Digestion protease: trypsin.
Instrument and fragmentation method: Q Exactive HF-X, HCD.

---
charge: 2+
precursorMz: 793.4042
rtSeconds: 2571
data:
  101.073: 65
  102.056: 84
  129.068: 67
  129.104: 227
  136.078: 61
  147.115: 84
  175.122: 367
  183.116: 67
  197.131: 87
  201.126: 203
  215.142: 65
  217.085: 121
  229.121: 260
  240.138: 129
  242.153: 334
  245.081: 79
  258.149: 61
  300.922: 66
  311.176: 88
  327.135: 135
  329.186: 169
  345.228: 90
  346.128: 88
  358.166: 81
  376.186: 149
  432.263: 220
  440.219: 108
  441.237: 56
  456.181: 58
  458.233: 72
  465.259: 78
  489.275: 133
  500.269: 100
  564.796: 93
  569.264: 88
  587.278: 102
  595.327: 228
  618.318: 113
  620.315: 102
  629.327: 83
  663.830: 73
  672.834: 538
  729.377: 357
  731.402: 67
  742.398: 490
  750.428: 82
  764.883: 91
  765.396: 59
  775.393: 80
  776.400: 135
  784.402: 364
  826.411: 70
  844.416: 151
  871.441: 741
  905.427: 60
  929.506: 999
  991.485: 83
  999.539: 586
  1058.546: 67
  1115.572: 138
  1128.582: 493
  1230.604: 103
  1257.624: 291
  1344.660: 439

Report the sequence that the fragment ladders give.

At charge 2+, a precursor m/z of 793.4042 gives a neutral mass of 1584.794 Da.

The y series goes from the C-terminus, and its starting value is water plus a proton (19.018):
y1 175.122: +156.104 = R
y3 345.228: +170.106 = a gap that could be A + V, or G + L/I
y4 432.263: +87.035 = S
y5 595.327: +163.064 = Y
y6 742.398: +147.071 = F
y7 871.441: +129.043 = E
y8 999.539: +128.098 = K
y9 1128.582: +129.043 = E
y10 1257.624: +129.042 = E
y11 1344.660: +87.036 = S
Delta (MH+ - last y): 241.14 = a gap that could be L/I + Q

b series read N-terminus first; origin at a proton (1.007):
b(n) 129.068: +128.061 = a gap that could be Q, or A + G
b(n) 242.153: +113.085 = L/I
b(n) 329.186: +87.033 = S
b(n) 458.233: +129.047 = E
b(n) 587.278: +129.045 = E
b(n) 844.416: +257.138 = a gap that could be E + K, or R + T
b(n) 991.485: +147.069 = F

From these steps alone: {128.061}LSEEKEFYS{170.106}R. Leu and Ile weigh the same, so both are written L.

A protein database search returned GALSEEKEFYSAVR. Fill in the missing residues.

The gap of 128.061 is GA, calculated 128.059.
The gap of 170.106 is AV, calculated 170.106.
The peptide's calculated mass is 1584.778 Da.

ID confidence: secure, 99%
Labelled peaks:
| m/z | ion |
|---|---|
| 101.073 | a2 |
| 102.056 | Imm-E |
| 129.068 | b2 |
| 136.078 | Imm-Y |
| 175.122 | y1 |
| 183.116 | internal LS-18 |
| 201.126 | internal LS |
| 217.085 | internal SE |
| 240.138 | internal EK-18 |
| 242.153 | b3 |
| 258.149 | internal EK |
| 311.176 | b4-18 |
| 329.186 | b4 |
| 345.228 | y3 |
| 346.128 | internal SEE |
| 432.263 | y4 |
| 440.219 | b5-18 |
| 458.233 | b5 |
| 500.269 | y8^2 |
| 564.796 | y9^2 |
| 569.264 | b6-18 |
| 587.278 | b6 |
| 595.327 | y5 |
| 620.315 | y10-18^2 |
| 663.830 | y11-18^2 |
| 672.834 | y11^2 |
| 729.377 | y12^2 |
| 742.398 | y6 |
| 784.402 | precursor-18^2 |
| 826.411 | b8-18 |
| 844.416 | b8 |
| 871.441 | y7 |
| 991.485 | b9 |
| 999.539 | y8 |
| 1128.582 | y9 |
| 1257.624 | y10 |
| 1344.660 | y11 |